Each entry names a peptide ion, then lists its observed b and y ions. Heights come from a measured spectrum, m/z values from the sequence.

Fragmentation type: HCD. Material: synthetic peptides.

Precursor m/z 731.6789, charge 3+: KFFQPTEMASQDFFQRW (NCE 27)
205.0972 Th / 0.33 y1
276.1707 Th / 0.06 b2
361.1983 Th / 0.39 y2
392.2005 Th / 0.06 y5²⁺
439.7240 Th / 0.06 b7²⁺
489.2568 Th / 0.61 y3
505.2442 Th / 0.17 b8²⁺
513.7432 Th / 0.22 y7²⁺
540.7628 Th / 0.17 b9²⁺
551.2977 Th / 0.50 b4
584.2788 Th / 0.17 b10²⁺
636.3253 Th / 0.78 y4
648.3081 Th / 0.06 b11²⁺
705.8215 Th / 0.17 b12²⁺
749.3981 Th / 0.11 b6
783.3937 Th / 0.67 y5
821.8696 Th / 0.22 y13²⁺
878.4407 Th / 0.39 b7
898.4206 Th / 1.00 y6
994.9698 Th / 0.22 b16²⁺
1009.4811 Th / 0.33 b8
1026.4792 Th / 0.83 y7
1080.5183 Th / 0.17 b9
1113.5112 Th / 0.17 y8
1167.5503 Th / 0.22 b10

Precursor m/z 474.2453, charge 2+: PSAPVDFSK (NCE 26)
147.1128 Th / 0.09 y1
185.0921 Th / 0.42 b2
234.1448 Th / 0.10 y2
256.1292 Th / 0.31 b3
346.6843 Th / 0.10 y6²⁺
381.2133 Th / 0.24 y3
382.2029 Th / 0.08 y7²⁺
452.2504 Th / 0.02 b5
496.2402 Th / 0.11 y4
567.2773 Th / 0.11 b6
595.3086 Th / 0.05 y5
692.3614 Th / 1.00 y6
714.3457 Th / 0.02 b7
763.3985 Th / 0.59 y7
801.3777 Th / 0.01 b8
850.4305 Th / 0.85 y8

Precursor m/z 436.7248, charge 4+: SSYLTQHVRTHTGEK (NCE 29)
147.1128 Th / 0.20 y1
175.0713 Th / 0.16 b2
276.1554 Th / 0.02 y2
333.1768 Th / 0.04 y3
338.1347 Th / 0.02 b3
355.5247 Th / 0.01 y9³⁺
414.7198 Th / 0.04 y7²⁺
431.8935 Th / 0.18 y11³⁺
434.2245 Th / 0.07 y4
437.5582 Th / 0.02 b11³⁺
451.2187 Th / 0.02 b4
464.2540 Th / 0.13 y8²⁺
469.5881 Th / 0.29 y12³⁺
523.9426 Th / 0.20 y13³⁺
532.7834 Th / 0.22 y9²⁺
552.2664 Th / 0.04 b5
552.9532 Th / 0.08 y14³⁺
571.2834 Th / 0.01 y5
587.3042 Th / 0.01 b10²⁺
596.8127 Th / 0.17 y10²⁺
647.3365 Th / 1.00 y11²⁺
672.3311 Th / 0.02 y6
703.8786 Th / 0.54 y12²⁺
828.4323 Th / 0.03 y7
927.5007 Th / 0.02 y8
1064.5596 Th / 0.02 y9

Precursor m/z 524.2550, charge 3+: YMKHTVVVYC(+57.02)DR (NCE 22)
175.1190 Th / 0.07 y1
290.1459 Th / 0.02 y2
295.1111 Th / 0.07 b2
307.1236 Th / 0.17 y4²⁺
331.1600 Th / 0.13 b5²⁺
356.6578 Th / 0.20 y5²⁺
380.6942 Th / 0.67 b6²⁺
406.1920 Th / 0.17 y6²⁺
423.2061 Th / 0.01 b3
430.2284 Th / 0.82 b7²⁺
450.1765 Th / 0.30 y3
455.7262 Th / 0.01 y7²⁺
479.7626 Th / 0.57 b8²⁺
560.2650 Th / 0.02 b4
561.2943 Th / 0.11 b9²⁺
574.7795 Th / 0.02 y9²⁺
613.2399 Th / 1.00 y4
638.8270 Th / 0.19 y10²⁺
641.3096 Th / 0.01 b10²⁺
661.3126 Th / 0.10 b5
698.8231 Th / 0.05 b11²⁺
704.3472 Th / 0.11 y11²⁺
712.3083 Th / 0.83 y5
760.3810 Th / 0.24 b6
811.3767 Th / 0.83 y6
859.4495 Th / 0.17 b7
910.4451 Th / 0.04 y7
958.5179 Th / 0.07 b8

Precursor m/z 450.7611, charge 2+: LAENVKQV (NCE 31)
118.0863 Th / 0.17 y1
185.1284 Th / 1.00 b2
246.1448 Th / 0.27 y2
314.1711 Th / 0.15 b3
374.2398 Th / 0.83 y3
428.2140 Th / 0.12 b4
473.3082 Th / 0.19 y4
527.2824 Th / 0.15 b5
587.3511 Th / 0.26 y5
655.3774 Th / 0.05 b6
716.3937 Th / 0.38 y6
783.4359 Th / 0.10 b7
787.4308 Th / 0.43 y7

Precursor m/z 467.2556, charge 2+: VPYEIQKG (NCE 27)
197.1284 Th / 0.06 b2
204.1343 Th / 0.06 y2
332.1928 Th / 0.03 y3
360.1918 Th / 0.03 b3
369.1951 Th / 0.01 y6²⁺
417.7214 Th / 1.00 y7²⁺
445.2769 Th / 0.05 y4
489.2344 Th / 0.02 b4
574.3195 Th / 0.11 y5
602.3184 Th / 0.02 b5
730.3770 Th / 0.03 b6
737.3828 Th / 0.21 y6
834.4356 Th / 0.19 y7

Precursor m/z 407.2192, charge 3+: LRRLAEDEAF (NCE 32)
166.0863 Th / 0.31 y1
213.6504 Th / 0.01 b3²⁺
237.1234 Th / 0.02 y2
370.2323 Th / 0.05 b6²⁺
427.7458 Th / 1.00 b7²⁺
492.2671 Th / 0.55 b8²⁺
527.7856 Th / 0.08 b9²⁺

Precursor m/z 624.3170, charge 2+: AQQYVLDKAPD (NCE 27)
200.1030 Th / 0.33 b2
231.0975 Th / 1.00 y2
302.1347 Th / 0.08 y3
328.1616 Th / 0.24 b3
430.2296 Th / 0.08 y4
491.2249 Th / 0.12 b4
524.7691 Th / 0.07 y9²⁺
545.2566 Th / 0.14 y5
557.7982 Th / 0.01 b10²⁺
588.7984 Th / 0.01 y10²⁺
590.2933 Th / 0.10 b5
658.3406 Th / 0.21 y6
703.3774 Th / 0.04 b6
757.4091 Th / 0.14 y7
920.4724 Th / 0.14 y8
946.4993 Th / 0.04 b8
1017.5364 Th / 0.40 b9
1048.5310 Th / 0.10 y9